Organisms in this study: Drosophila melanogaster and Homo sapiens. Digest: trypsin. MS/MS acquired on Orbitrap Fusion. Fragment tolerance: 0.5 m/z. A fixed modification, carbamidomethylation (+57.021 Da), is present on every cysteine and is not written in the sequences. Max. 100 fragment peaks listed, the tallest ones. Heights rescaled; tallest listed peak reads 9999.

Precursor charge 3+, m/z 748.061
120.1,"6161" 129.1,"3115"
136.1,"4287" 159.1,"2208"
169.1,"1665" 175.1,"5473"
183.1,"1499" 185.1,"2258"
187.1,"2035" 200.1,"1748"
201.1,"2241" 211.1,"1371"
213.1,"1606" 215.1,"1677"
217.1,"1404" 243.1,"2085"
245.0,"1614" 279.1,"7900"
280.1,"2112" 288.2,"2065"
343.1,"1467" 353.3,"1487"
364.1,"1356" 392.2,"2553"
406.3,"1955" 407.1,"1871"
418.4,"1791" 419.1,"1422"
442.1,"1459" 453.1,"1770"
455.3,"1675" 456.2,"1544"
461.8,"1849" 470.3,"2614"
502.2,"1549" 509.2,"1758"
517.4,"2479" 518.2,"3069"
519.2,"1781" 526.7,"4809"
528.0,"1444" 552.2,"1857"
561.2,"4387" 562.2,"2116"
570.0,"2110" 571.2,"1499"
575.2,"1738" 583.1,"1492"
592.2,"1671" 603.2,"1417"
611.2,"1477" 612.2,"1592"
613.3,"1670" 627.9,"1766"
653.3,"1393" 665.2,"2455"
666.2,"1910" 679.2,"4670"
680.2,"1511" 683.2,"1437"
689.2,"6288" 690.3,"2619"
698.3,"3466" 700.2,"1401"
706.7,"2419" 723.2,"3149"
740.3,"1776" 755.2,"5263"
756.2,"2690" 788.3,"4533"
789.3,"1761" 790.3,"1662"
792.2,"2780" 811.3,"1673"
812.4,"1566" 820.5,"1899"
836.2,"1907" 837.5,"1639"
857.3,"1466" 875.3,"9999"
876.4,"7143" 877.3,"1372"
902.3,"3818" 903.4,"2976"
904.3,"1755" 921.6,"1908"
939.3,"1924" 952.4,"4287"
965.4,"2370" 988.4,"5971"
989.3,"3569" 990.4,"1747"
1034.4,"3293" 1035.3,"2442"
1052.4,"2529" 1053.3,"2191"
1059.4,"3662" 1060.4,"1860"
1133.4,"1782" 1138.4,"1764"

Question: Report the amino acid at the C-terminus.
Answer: It is arginine (R).

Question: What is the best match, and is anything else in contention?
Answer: ILHGSTNLESMALSVQCLLR [firm]

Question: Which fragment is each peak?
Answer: 175.1 (y1); 211.1 (b4^2); 288.2 (y2); 364.1 (b3); 526.7 (b10^2); 561.2 (y4); 562.2 (y4 iso1); 592.2 (b11^2); 627.9 (b12^2); 689.2 (y5); 690.3 (y5 iso1); 723.2 (b7); 788.3 (y6); 789.3 (y6 iso1); 857.3 (y7-H2O); 875.3 (y7); 876.4 (y7 iso1); 965.4 (b9); 988.4 (y8); 989.3 (y8 iso1); 1034.4 (b19^2); 1052.4 (b10); 1059.4 (y9); 1060.4 (y9 iso1)